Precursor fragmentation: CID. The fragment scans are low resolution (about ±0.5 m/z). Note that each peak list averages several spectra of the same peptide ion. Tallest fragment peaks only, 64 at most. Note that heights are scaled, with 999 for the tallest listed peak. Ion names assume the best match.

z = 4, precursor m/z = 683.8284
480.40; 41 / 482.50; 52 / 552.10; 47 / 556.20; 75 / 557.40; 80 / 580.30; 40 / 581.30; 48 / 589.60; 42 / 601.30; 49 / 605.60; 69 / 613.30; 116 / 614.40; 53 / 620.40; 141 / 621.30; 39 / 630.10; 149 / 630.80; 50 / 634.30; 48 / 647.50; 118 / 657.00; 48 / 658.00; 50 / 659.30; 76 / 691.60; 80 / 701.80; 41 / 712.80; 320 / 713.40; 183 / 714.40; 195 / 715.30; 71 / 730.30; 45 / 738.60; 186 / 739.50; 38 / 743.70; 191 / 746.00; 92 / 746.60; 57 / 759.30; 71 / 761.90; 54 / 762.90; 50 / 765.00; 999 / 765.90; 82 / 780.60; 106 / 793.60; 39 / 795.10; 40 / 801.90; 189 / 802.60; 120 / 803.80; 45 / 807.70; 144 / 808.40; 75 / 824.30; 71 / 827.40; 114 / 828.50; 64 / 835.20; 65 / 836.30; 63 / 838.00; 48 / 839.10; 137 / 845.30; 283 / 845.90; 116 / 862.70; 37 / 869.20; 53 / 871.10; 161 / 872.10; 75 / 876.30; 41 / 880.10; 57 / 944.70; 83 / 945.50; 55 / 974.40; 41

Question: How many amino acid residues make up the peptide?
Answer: The peptide has 26 residues.

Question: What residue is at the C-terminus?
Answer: Lysine, i.e. K.

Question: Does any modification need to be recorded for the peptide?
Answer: Yes; oxidation on M10 and oxidation on M15.

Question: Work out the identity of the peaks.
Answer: y6 (556.20); y7 +G (613.30); y8 +T (714.40); y9 +L (827.40); y15++ (738.60); y16++ +Q (802.60); y20+++ (712.80); y21+++ +V (746.00); y22+++ +G (765.00); y23+++ +Q (807.70); b16-H2O++ (871.10); b8 or y24+++ (845.30); y18++ or b17-H2O++ (944.70); y7 M+1 (614.40); y8 M+1 (715.30)

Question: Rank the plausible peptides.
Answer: QALQGVTFHM[Oxidation]QPGEM[Oxidation]AFLTGHSGAGK
Probability: 99%
Next best: -

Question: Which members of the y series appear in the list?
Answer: y6, y7, y8, y9, y15, y16, y20, y21, y22 and y23.

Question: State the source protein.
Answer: Cell division ATP-binding protein FtsE (ftsE, P0A9R7), residues 16 to 41.